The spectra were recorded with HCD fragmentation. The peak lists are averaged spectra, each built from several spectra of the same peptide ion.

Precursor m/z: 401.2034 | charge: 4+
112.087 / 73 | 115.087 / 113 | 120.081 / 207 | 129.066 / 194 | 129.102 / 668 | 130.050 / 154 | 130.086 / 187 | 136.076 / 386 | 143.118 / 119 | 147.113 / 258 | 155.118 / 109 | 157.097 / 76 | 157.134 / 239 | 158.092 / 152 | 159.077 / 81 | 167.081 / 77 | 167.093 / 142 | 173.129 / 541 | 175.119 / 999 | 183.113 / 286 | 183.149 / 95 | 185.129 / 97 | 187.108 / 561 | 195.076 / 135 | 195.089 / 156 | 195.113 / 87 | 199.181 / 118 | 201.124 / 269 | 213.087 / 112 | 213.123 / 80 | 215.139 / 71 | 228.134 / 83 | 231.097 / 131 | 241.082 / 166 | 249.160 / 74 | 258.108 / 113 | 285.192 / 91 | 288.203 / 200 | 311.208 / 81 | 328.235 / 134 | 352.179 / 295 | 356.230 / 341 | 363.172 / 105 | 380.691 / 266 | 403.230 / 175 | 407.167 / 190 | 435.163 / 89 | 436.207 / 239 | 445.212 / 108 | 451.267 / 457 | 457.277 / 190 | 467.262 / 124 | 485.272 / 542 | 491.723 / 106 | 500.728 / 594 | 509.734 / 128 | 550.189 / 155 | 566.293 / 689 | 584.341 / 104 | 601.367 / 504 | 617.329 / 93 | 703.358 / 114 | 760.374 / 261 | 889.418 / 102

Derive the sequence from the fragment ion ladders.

The neutral mass is 1600.784 Da for the 4+ precursor at m/z 401.2034.

From a start of water plus a proton (19.018), the y ions read from the C-terminal end:
y1 175.119: +156.101 = R
y2 288.203: +113.084 = L/I
y3 451.267: +163.064 = Y
y4 566.293: +115.026 = D
y5 703.358: +137.065 = H
y6 760.374: +57.016 = G
y7 889.418: +129.044 = E
Difference between MH+ and the last y ion: 712.37 = residues left unassigned

From a start of one proton (1.007), the b ions read from the N-terminal end:
b ion 285.192: +284.185 = a gap consistent with K + R
b ion 356.230: +71.038 = A
b ion 485.272: +129.042 = E
b ion 584.341: +99.069 = V

Across the two ladders, b 584.341 to the complement of y 889.418: 129.04 = E

Together the steps give (284.185 Da)AEVEEGHDYLR, with each open stretch written as its mass. Any L could be I.

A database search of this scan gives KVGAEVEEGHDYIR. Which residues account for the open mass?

Gap 284.185 -> KVG (284.185)
Whole peptide: calculated 1600.785 Da, measured 1600.784.

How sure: 99%
Peak assignments: 175.119 y1+, 566.293 y4+, 129.102 internal-VG-CO, 500.728 y8-H2O++, 485.272 b5+, 451.267 y3+, 136.076 Y immonium, 356.230 b4+, 352.179 y5++, 380.691 y6++, 760.374 y6+, 436.207 y7-H2O++, 288.203 y2+, 129.066 internal-GA, 457.277 a5+, 195.089 internal-GH, 158.092 y1-NH3+, 167.093 internal-GH-CO, 328.235 a4+, 509.734 y8++, 467.262 b5-H2O+, 703.358 y5+, 258.108 internal-GAE, 445.212 y7++, 584.341 b6+, 889.418 y7+, 285.192 b3+, 228.134 internal-VGA, 157.097 internal-VG, 112.087 R-NH3 immonium